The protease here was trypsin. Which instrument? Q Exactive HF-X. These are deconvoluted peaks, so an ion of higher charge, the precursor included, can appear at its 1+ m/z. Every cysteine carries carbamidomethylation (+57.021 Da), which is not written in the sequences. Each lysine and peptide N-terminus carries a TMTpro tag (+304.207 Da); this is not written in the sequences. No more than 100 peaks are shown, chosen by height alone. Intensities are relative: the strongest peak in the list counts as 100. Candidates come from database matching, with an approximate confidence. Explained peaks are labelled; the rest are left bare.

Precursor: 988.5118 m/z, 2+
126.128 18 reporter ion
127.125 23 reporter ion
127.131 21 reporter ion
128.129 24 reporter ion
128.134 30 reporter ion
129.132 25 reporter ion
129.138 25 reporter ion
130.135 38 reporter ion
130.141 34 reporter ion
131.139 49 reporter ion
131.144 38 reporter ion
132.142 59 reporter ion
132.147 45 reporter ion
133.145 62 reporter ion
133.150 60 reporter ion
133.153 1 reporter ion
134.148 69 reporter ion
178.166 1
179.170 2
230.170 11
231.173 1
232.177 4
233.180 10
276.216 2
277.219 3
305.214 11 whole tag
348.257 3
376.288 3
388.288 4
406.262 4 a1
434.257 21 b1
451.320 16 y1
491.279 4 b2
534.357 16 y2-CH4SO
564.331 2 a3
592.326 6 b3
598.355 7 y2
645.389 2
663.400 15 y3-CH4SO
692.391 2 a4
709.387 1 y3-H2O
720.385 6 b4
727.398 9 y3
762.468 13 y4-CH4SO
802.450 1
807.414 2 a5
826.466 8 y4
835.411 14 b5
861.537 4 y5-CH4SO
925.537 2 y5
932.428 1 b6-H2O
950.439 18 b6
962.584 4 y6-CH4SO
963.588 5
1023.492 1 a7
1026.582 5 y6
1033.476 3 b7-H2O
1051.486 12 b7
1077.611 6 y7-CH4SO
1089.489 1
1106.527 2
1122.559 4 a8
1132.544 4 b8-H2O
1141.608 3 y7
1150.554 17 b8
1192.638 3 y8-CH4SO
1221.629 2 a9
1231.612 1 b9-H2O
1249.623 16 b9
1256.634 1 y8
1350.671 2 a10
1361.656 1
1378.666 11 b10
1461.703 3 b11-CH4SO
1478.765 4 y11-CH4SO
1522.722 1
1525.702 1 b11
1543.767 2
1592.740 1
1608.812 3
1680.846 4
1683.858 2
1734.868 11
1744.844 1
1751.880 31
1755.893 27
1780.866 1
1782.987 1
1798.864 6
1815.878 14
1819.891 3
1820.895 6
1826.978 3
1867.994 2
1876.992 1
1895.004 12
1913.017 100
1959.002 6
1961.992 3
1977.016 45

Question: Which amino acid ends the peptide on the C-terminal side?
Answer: That is lysine (K).

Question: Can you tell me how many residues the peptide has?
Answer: Residues: 12.

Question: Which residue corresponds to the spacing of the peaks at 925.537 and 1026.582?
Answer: The residue mass of threonine (T) is 101.048, which matches the gap of 101.045.

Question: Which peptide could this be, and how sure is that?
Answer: EGTQDDTVVEM[Oxidation]K
How sure: secure, 99%